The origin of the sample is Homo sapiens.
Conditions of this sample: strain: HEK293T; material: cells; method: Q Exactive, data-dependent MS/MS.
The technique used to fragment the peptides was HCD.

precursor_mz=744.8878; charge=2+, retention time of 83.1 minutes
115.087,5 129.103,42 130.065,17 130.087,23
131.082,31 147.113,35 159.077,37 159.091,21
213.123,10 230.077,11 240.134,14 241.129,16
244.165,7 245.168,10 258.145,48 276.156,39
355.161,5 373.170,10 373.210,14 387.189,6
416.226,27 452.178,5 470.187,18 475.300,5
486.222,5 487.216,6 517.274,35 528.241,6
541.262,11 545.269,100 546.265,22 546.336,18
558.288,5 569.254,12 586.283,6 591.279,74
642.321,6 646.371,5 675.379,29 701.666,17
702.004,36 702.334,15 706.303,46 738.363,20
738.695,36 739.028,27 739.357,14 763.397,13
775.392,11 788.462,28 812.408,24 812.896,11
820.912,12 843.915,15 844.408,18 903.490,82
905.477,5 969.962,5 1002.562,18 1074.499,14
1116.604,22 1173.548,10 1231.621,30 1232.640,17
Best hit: TGVDNVDLEAATRK [99%]
Modified residues: none | Molecular formula: C61H105N19O24 | Error: +2.1 ppm | Explained intensity: 39% | Protein: D-3-phosphoglycerate dehydrogenase (PHGDH, O43175) | Position in protein: 78-91 | Neutral mass: 1487.761 Da | Residues whose order the peaks leave open: T1-G2, A11-R13
Explained peaks:
y1: 147.113
y4: 475.300
y5: 546.336
y6: 675.379
y7: 788.462
y8: 903.490
y9: 1002.562
y10: 1116.604
y11: 1231.621
b2: 159.077
b3: 258.145
b4: 373.170
b5: 487.216
b6: 586.283
y1-18: 129.103
y1-17: 130.087
b3-18: 240.134
b4-18: 355.161
b5-17: 470.187
b6-17: 569.254
a2: 131.082
a6: 558.288